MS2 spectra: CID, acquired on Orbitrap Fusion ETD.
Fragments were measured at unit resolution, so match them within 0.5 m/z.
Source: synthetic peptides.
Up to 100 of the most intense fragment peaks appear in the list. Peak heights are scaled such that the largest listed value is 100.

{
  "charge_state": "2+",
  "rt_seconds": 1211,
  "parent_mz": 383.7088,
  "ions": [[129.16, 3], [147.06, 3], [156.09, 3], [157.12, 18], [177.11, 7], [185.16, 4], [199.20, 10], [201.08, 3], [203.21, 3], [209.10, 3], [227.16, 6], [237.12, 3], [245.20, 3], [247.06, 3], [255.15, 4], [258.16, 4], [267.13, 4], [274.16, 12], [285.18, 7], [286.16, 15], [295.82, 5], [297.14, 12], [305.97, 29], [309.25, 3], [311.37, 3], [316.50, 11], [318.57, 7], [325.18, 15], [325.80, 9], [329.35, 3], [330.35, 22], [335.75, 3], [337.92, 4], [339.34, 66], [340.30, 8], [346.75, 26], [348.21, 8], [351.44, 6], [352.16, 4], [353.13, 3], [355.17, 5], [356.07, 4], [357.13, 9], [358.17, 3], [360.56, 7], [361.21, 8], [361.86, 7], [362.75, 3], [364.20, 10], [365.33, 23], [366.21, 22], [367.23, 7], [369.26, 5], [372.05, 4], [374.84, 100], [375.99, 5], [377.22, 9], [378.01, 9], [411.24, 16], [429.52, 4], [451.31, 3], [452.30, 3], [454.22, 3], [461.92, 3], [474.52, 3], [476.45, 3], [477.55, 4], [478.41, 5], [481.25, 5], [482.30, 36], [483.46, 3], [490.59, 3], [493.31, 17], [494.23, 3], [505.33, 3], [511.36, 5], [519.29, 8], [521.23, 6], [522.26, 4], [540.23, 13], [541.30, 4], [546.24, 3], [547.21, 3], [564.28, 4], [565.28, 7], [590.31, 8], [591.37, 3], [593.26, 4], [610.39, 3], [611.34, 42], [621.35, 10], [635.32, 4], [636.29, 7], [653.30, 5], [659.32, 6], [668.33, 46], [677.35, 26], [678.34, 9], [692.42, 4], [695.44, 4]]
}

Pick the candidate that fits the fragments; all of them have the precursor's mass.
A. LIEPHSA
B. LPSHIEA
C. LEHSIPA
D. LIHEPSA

D: LIHEPSA. The b and y ions that match come to 10 for A, 3 for B, 3 for C and 12 for D.

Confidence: 98%
What each peak is:
374.84,p-H2O++
339.34,b6++
677.35,b6+
493.31,b4+
540.23,y5+
274.16,y3+
364.20,b3+
199.20,a2+
678.34,b6+ iso1
590.31,b5+
177.11,y2+
659.32,b6-H2O+
227.16,b2+
653.30,y6+
635.32,y6-H2O+
541.30,y5+ iso1
494.23,b4+ iso1
591.37,b5+ iso1